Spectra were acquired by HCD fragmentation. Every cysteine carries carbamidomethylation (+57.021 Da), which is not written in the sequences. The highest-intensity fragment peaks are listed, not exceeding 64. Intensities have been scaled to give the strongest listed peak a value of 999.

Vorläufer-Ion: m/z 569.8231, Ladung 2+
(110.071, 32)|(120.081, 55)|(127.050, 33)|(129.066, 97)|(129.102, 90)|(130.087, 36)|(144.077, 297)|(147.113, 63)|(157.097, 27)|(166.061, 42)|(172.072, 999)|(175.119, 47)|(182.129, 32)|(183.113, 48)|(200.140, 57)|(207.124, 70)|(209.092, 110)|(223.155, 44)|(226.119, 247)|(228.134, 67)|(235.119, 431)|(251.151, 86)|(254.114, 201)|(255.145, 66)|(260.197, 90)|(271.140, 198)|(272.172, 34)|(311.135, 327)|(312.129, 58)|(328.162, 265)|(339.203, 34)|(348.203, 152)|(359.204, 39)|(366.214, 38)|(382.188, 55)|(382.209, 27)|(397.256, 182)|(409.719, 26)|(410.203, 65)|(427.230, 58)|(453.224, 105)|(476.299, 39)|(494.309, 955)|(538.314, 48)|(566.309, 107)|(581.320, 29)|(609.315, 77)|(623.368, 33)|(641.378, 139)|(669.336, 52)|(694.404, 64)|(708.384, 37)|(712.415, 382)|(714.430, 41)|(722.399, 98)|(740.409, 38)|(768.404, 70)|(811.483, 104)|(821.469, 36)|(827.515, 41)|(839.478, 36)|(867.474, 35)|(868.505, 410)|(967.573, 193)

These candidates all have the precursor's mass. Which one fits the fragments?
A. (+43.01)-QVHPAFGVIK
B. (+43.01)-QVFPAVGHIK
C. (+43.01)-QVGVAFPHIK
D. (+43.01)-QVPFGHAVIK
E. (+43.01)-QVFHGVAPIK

Candidate C. Ion types: b and y; matched: 6 for A, 7 for B, 13 for C, 6 for D and 6 for E.

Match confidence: very strong
Fragment annotation: Imm-H = 110.071, Imm-F = 120.081, y1-H2O+ = 129.102, y1-NH3+ = 130.087, a1+ = 144.077, y1+ = 147.113, internal VG = 157.097, b1+ = 172.072, internal PH-CO = 207.124, internal HI-CO = 223.155, internal GVA = 228.134, internal PH = 235.119, internal HI = 251.151, b2-NH3+ = 254.114, y2+ = 260.197, b2+ = 271.140, b3-NH3+ = 311.135, b3+ = 328.162, internal PHI = 348.203, internal FPH = 382.188, y3+ = 397.256, b4-NH3+ = 410.203, b4+ = 427.230, internal AFPH = 453.224, y4-H2O+ = 476.299, y4+ = 494.309, y5+ = 641.378, y6+ = 712.415, y7+ = 811.483, y8+ = 868.505, y9+ = 967.573